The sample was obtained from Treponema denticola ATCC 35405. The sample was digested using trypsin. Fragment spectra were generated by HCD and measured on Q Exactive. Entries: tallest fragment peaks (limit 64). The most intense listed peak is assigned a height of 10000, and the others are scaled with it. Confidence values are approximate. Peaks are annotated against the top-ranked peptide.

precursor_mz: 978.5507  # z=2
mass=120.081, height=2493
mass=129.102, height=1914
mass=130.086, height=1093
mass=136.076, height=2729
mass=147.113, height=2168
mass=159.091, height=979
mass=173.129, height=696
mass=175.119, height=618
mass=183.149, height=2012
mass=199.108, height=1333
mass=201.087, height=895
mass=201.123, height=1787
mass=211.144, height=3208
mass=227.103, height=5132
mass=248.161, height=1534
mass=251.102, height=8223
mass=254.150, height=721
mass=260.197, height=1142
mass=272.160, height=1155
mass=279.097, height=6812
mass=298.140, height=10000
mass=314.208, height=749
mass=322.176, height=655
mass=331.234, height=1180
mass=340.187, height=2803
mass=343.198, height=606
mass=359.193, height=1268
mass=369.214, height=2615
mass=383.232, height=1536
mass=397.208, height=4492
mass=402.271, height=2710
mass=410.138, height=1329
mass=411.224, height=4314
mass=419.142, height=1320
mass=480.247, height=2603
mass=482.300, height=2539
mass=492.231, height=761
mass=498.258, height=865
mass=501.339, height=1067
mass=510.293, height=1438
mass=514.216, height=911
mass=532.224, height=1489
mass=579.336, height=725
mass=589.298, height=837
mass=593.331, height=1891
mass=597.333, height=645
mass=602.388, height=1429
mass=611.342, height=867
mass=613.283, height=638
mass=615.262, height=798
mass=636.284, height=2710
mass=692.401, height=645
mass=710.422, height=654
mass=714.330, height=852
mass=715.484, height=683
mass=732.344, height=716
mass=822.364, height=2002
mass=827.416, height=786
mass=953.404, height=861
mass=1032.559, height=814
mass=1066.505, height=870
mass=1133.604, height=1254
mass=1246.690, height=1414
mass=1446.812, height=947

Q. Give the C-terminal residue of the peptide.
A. Lysine, written K.

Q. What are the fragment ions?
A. 147.11: y1 +K; 260.20: y2 +I; 331.23: y3 +A; 402.27: y4 +A; 501.34: y5 +V; 602.39: y6 +T; 1032.56: y10; 1133.60: y11 +T; 1246.69: y12 +L; 1446.81: y14 +TV; 211.14: b2 +LP; 340.19: b3 +E; 411.22: b4 +A; 510.29: b5 +V; 611.34: b6 +T; 129.10: y1-H2O; 130.09: y1-NH3; 314.21: y3-NH3; 322.18: b3-H2O; 593.33: b6-H2O; 692.40: b7-H2O; 183.15: a2; 383.23: a4; 482.30: a5; 254.15: internal-AVT-H2O; 272.16: internal-AVT; 298.14: internal-PEA; 343.20: internal-TVAA; 397.21: internal-PEAV; 419.14: internal-TSDD; 498.26: internal-PEAVT

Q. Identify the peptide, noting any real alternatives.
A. LPEAVTVLTSDDITVAAIK (high, 99%)